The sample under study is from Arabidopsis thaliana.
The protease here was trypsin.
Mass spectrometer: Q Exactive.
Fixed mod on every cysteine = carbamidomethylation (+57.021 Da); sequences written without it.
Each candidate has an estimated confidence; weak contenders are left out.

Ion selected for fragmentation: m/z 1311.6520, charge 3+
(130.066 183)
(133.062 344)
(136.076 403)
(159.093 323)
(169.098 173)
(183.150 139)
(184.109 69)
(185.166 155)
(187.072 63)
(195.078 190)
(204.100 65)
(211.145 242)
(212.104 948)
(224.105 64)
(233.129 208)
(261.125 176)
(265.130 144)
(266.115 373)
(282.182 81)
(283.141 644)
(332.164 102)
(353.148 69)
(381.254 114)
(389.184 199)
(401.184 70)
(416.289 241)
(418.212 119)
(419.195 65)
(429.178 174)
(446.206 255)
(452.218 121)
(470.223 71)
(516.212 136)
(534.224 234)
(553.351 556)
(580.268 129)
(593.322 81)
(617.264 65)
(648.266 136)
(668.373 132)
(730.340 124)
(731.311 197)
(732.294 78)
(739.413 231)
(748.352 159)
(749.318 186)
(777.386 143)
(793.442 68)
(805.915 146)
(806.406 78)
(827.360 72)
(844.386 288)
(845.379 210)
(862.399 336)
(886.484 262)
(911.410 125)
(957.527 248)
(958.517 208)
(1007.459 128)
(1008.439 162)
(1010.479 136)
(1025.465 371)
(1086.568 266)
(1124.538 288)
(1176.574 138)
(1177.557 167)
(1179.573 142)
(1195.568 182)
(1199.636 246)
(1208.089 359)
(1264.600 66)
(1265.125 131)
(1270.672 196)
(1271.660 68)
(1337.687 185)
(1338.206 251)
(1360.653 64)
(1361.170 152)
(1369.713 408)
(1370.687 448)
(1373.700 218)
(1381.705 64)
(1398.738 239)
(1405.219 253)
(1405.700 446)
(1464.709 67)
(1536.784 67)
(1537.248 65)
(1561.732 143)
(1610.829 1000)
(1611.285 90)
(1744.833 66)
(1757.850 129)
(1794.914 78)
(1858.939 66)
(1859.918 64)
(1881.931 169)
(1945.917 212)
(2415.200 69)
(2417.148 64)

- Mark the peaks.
  136.076 [Y immonium], 169.098 [internal-PA], 183.150 [internal-PL-CO], 184.109 [a_2], 187.072 [internal-AD], 195.078 [b_2-NH3], 211.145 [internal-PL], 212.104 [b_2], 265.130 [b_3-H2O], 266.115 [b_3-NH3], 282.182 [internal-APL], 283.141 [b_3], 332.164 [internal-PAY], 381.254 [internal-VAPL], 416.289 [y_4], 418.212 [a_4], 419.195 [internal-PAYS], 429.178 [b_4-NH3], 446.206 [b_4], 516.212 [b_5-NH3], 534.224 [internal-PAYSD], 553.351 [y_5], 648.266 [b_6], 668.373 [y_6], 731.311 [b_7-H2O], 732.294 [b_7-NH3], 739.413 [y_7], 749.318 [b_7], 805.915 [y_15(2+)], 844.386 [b_8-H2O], 845.379 [b_8-NH3], 862.399 [b_8], 886.484 [y_8], 957.527 [y_9], 1007.459 [b_9-H2O], 1008.439 [b_9-NH3], 1025.465 [b_9], 1086.568 [y_10], 1124.538 [b_10], 1177.557 [b_11-H2O], 1179.573 [y_22(2+)], 1195.568 [b_11], 1199.636 [y_11], 1208.089 [y_23(2+)], 1270.672 [y_12], 1361.170 [y_26-NH3(2+)], 1369.713 [y_26(2+)], 1381.705 [y_13-NH3], 1398.738 [y_13], 1405.219 [y_27(2+)], 1405.700 [b_13], 1610.829 [y_15], 1757.850 [y_16], 1794.914 [y_17-CH4SO], 1858.939 [y_17], 1945.917 [y_18], 2415.200 [y_23]

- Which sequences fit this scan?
  - NPAYSDTLYVAPLIGPDTVSTM[Oxidation]PDQALEAFADHGIVK | confident

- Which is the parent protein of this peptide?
  Transaldolase (AN1_LOCUS22108, A0A654G0W2), residues 340 to 376 (other genes whose proteins hold it: 1).

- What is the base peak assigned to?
  m/z 1610.829 represents y_15, namely the last 15 residues (PDQALEAFADHGIVK), charge 1+.

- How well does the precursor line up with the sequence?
  The computed m/z is 1311.6469; the error is therefore +3.9 ppm.

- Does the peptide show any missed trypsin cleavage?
  There are none.